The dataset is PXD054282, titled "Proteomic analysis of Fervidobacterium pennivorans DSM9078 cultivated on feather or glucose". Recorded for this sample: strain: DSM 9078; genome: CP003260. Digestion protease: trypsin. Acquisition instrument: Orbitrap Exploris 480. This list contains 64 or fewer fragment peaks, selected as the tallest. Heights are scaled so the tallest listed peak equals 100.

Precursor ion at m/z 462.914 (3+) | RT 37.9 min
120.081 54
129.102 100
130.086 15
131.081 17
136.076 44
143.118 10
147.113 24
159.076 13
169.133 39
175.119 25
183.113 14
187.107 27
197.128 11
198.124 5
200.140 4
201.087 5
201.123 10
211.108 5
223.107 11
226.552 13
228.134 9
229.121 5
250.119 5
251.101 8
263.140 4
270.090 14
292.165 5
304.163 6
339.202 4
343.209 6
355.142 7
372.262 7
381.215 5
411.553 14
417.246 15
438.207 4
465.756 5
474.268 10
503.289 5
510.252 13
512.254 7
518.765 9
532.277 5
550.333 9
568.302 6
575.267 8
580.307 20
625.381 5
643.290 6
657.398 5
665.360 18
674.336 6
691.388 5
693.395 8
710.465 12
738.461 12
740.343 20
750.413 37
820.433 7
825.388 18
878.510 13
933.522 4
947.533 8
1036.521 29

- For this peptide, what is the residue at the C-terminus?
  Lysine, K.

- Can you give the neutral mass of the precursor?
  Result 1385.720 Da; calc: (m/z − 1.00728) × 3.

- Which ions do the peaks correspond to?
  [(147.113, "y1 +K"), (381.215, "y3 +SF"), (512.254, "y4 +M"), (643.290, "y5 +M"), (740.343, "y6 +P"), (129.102, "y1-H2O"), (130.086, "y1-NH3"), (339.202, "b3-NH3"), (120.081, "Imm-F"), (136.076, "Imm-Y")]

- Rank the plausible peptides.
  KLNYKPMMSFK (very strong, 99%)

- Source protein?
  Transcriptional regulator (Ferpe_0437, H9UAN4), residues 42 to 52.

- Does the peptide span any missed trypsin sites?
  missed=1; after K1.

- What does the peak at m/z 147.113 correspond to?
  The peak at m/z 147.113 is y1: the last residue (K), charge 1+.

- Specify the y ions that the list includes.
  y1, y3, y4, y5 and y6.